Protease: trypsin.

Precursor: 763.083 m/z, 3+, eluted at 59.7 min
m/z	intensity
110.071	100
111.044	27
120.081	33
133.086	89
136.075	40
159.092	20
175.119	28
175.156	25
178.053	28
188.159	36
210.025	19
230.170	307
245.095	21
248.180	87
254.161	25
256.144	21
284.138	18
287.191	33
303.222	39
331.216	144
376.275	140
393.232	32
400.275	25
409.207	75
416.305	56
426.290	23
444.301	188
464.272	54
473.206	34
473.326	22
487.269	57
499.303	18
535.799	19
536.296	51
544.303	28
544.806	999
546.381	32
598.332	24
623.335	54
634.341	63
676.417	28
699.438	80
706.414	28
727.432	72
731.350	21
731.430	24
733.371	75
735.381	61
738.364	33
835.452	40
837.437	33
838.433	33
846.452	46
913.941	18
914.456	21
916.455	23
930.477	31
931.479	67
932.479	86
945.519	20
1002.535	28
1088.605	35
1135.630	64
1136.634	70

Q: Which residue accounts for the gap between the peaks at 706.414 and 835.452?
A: The gap equals 129.038 and corresponds to glutamate (E), which has a residue mass of 129.043.

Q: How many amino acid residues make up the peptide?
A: Peptide length = 15 residues.

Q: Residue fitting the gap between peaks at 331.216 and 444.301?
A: The spacing of 113.085 matches leucine or isoleucine (L/I), whose residue mass is 113.084.

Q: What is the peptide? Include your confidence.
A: [TMT6plex]-TLPWPM[Oxidation]LDPREC[Carbamidomethyl]GLK[TMT6plex] (0.99)

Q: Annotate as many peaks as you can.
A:
159.09,imm(W)
230.17,tag ion
245.10,PM[Oxidation] internal
254.16,PR internal
256.14,PW-CO internal
284.14,PW internal
303.22,a1
331.22,b1
376.28,y1
416.31,a2
426.29,b2-H2O
444.30,b2
473.21,PM[Oxidation]LD internal
535.80,y7-H2O^2
536.30,y7-NH3^2
544.81,y7^2
546.38,y3
699.44,a4
706.41,y4
727.43,b4
835.45,y5
1088.61,y7
1135.63,b8-CH4SO
1136.63,b8-CH4SO M+1

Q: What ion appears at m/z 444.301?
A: You are looking at b2 at m/z 444.301, which corresponds to the first 2 residues (TL), charge 1+.

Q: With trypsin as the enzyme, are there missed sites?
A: 1 in total, after R10.

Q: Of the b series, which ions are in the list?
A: b1, b2 and b4.